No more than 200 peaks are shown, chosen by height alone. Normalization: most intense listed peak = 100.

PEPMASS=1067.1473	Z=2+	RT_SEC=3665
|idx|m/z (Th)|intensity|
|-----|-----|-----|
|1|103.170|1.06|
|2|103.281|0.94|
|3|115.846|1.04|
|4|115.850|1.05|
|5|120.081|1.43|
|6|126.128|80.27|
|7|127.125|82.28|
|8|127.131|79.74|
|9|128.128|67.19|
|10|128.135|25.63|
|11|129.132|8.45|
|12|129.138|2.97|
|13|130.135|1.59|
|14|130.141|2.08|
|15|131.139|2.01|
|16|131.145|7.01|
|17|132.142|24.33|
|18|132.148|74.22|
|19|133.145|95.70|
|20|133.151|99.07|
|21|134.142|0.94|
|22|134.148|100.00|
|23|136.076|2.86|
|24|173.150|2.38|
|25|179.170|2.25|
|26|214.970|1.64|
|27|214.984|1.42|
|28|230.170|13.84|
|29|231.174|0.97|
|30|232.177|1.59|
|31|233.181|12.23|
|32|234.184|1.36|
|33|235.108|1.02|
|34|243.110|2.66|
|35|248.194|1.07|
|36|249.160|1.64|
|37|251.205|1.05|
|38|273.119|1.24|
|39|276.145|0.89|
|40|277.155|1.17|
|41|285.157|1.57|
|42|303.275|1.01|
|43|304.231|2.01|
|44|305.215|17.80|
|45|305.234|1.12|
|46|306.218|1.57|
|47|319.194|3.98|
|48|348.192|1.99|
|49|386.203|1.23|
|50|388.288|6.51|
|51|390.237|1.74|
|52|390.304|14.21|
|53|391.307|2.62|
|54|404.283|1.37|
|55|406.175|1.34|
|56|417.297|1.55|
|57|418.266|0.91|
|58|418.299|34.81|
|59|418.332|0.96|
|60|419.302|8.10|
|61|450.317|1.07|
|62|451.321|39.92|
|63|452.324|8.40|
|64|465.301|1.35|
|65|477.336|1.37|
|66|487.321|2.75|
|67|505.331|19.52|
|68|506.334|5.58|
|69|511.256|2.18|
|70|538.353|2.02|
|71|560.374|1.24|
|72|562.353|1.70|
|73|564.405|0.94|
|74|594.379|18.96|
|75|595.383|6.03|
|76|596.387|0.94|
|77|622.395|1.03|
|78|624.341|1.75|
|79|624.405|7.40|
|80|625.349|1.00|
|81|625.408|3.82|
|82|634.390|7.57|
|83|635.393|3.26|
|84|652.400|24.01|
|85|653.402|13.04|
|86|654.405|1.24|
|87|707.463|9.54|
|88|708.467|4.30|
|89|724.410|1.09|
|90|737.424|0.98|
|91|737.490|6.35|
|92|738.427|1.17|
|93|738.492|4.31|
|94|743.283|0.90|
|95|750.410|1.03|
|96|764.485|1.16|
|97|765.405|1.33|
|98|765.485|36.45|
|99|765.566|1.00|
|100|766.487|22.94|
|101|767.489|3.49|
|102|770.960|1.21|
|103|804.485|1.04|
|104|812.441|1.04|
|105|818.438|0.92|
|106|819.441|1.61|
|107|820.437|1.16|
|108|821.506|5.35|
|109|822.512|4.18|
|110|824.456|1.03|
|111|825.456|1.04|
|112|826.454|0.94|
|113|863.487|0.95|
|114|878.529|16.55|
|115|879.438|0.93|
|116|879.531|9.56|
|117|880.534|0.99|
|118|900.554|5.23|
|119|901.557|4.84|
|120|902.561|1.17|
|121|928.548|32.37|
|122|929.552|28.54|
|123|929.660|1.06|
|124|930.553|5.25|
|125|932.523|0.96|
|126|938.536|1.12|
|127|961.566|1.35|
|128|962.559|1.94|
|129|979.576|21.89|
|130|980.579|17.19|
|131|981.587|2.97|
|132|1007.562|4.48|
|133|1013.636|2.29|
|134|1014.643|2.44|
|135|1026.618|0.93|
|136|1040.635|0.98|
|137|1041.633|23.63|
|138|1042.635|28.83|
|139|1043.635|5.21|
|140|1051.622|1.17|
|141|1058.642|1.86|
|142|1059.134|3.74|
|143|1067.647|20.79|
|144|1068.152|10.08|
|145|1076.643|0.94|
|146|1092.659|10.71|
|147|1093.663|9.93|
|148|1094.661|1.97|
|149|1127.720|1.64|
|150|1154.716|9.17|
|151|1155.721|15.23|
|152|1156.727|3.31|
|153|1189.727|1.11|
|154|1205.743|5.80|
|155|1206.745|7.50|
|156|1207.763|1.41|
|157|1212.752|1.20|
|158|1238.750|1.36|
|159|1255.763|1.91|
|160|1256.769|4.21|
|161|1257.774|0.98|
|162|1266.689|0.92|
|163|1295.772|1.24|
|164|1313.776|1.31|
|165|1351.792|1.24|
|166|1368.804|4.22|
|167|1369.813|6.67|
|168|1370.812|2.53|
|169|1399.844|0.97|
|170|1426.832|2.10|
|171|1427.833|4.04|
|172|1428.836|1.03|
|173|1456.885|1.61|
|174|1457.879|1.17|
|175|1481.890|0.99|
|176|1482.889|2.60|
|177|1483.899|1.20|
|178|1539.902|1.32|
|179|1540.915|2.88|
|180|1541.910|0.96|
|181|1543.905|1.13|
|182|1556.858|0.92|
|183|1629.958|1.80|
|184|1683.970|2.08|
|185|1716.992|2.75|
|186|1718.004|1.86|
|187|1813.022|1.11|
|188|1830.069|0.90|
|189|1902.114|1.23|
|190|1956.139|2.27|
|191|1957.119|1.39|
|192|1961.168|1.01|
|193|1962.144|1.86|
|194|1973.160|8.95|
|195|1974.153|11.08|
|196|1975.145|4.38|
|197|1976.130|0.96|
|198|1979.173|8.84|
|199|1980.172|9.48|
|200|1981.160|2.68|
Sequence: (+304.21)-LSFLYLITGNLE(+14.02)K(+304.21)
Match probability: 90%
Calculated mass: 2132.2742 Da
Precursor error: +2.7 ppm
Bonds covered: 12 of 12
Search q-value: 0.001
Protein match: Coatomer subunit alpha (COPA, P53621)
Protein positions: 703-715
Residues the ladder does not order: none
Annotated peaks: 120.081: immonium F, 126.128: reporter ion, 127.125: reporter ion, 127.131: reporter ion, 128.128: reporter ion, 128.135: reporter ion, 129.132: reporter ion, 129.138: reporter ion, 130.135: reporter ion, 130.141: reporter ion, 131.139: reporter ion, 131.145: reporter ion, 132.142: reporter ion, 132.148: reporter ion, 133.145: reporter ion, 133.151: reporter ion, 134.142: reporter ion, 134.148: reporter ion, 136.076: immonium Y, 235.108: internal-SF, 249.160: internal-LY-CO, 273.119: internal-TGN, 277.155: internal-LY, 285.157: internal-GNL, 305.215: cleaved tag, 306.218: cleaved tag isotope, 348.192: internal-SFL, 386.203: internal-ITGN, 390.237: internal-LYL, 390.304: a1, 391.307: a1 isotope, 418.299: b1, 419.302: b1 isotope, 451.321: y1, 452.324: y1 isotope, 477.336: a2, 487.321: b2-H2O, 505.331: b2, 506.334: b2 isotope, 511.256: internal-SFLY, 594.379: y2, 595.383: y2 isotope, 596.387: y2 2nd isotope, 624.405: a3, 625.408: a3 isotope, 634.390: b3-H2O, 635.393: b3-H2O isotope, 652.400: b3, 653.402: b3 isotope, 654.405: b3 2nd isotope, 707.463: y3, 708.467: y3 isotope, 737.490: a4, 738.492: a4 isotope, 765.485: b4, 766.487: b4 isotope, 767.489: b4 2nd isotope, 804.485: y4-NH3, 821.506: y4, 822.512: y4 isotope, 878.529: y5, 879.531: y5 isotope, 880.534: y5 2nd isotope, 900.554: a5, 901.557: a5 isotope, 902.561: a5 2nd isotope, 928.548: b5, 929.552: b5 isotope, 930.553: b5 2nd isotope, 961.566: y6-H2O, 979.576: y6, 980.579: y6 isotope, 981.587: y6 2nd isotope, 1013.636: a6, 1014.643: a6 isotope, 1041.633: b6, 1042.635: b6 isotope, 1043.635: b6 2nd isotope, 1058.642: prec-NH3++, 1059.134: prec-NH3++ isotope, 1092.659: y7, 1093.663: y7 isotope, 1094.661: y7 2nd isotope, 1154.716: b7, 1205.743: y8, 1206.745: y8 isotope, 1255.763: b8, 1351.792: y9-NH3, 1368.804: y9, 1369.813: y9 isotope, 1370.812: y9 2nd isotope, 1426.832: b10, 1481.890: y10, 1539.902: b11

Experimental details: The sample was obtained from Homo sapiens. Conditions of this sample: material: cells; health: childhood B cell precursor acute lymphoblastic leukemia; extract: soluble protein after heat treatment; fraction: 56. The digest was prepared with trypsin. Acquisition: HCD on Q Exactive HF.